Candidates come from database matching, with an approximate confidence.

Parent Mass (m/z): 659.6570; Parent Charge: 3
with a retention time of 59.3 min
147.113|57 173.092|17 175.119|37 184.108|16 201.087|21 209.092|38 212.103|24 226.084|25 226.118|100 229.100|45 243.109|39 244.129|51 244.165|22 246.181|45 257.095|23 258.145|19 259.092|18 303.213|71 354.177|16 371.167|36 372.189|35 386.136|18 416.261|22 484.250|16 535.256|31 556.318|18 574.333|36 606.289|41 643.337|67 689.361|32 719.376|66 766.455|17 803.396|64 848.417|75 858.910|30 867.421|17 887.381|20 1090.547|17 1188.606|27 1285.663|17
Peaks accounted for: 147.113 -> y1 | 226.118 -> b2-H2O | 244.129 -> b2 | 246.181 -> y2 | 258.145 -> KE internal | 354.177 -> b3-H2O | 372.189 -> b3 | 535.256 -> y4 | 606.289 -> y5 | 719.376 -> y6 | 803.396 -> y14²⁺ | 848.417 -> y7 | 858.910 -> y15-NH3²⁺ | 867.421 -> y15²⁺ | 1090.547 -> y9
Match: N(+0.98)KQGLETDNKELAC(+57.02)EVK (probable, 95%)
Molecular formula: C81H137N23O32S | Monoisotopic mass: 1975.9521 Da | Mass error: -1.5 ppm | Cleavages seen: 9 of 16 | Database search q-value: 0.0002 | Protein match: Myosin-10 (Myh10, Q61879) | Protein's organism: Mus musculus | Residues whose order the peaks leave open: N1-K2, G4-D8, N9-K10, C14-E15

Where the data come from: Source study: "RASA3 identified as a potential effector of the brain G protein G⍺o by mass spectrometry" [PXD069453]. The sample analysed here came from Mus musculus. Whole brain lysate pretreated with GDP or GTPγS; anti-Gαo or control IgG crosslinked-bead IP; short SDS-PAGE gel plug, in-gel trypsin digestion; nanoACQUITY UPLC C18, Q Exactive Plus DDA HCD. Conditions of this sample: material: whole brain lysate immunoprecipitate; treatment: anti-Gαo IP, GTPγS; dose: 100 µM nucleotide; extract: gel plug in-gel tryptic digest. Enzymatic digestion was performed using trypsin. What were the spectra measured on? Q Exactive Plus.